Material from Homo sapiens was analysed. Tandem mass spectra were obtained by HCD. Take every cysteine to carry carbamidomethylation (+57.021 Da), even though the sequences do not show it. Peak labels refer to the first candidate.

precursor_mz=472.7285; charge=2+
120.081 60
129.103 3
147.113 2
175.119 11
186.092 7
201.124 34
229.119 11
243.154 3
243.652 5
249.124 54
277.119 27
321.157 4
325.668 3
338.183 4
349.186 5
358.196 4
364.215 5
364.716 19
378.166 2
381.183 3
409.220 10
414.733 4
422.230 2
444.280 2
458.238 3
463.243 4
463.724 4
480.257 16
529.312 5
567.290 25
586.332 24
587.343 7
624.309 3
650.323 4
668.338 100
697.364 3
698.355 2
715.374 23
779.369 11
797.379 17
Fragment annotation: y1+ at 175.12; y2+ at 338.18; y3+ at 409.22; y4+ at 480.26; y5+ at 567.29; y6+ at 668.34; y7+ at 797.38; b2+ at 277.12; b3+ at 378.17; y2-NH3+ at 321.16; y6-H2O+ at 650.32; y6-H2O++ at 325.67; y7-H2O+ at 779.37; a2+ at 249.12; parent-H2O++ at 463.72; immonium F at 120.08
Call: FETSAAYR
Probability: 99%
Modified residues: none
Elemental formula: C42H61N11O14
Calculated monoisotopic mass: 943.4399 Da
Mass error: +2.6 ppm
Protein's organism: Homo sapiens
Neutral mass: 943.442 Da
Order not shown by the fragments: none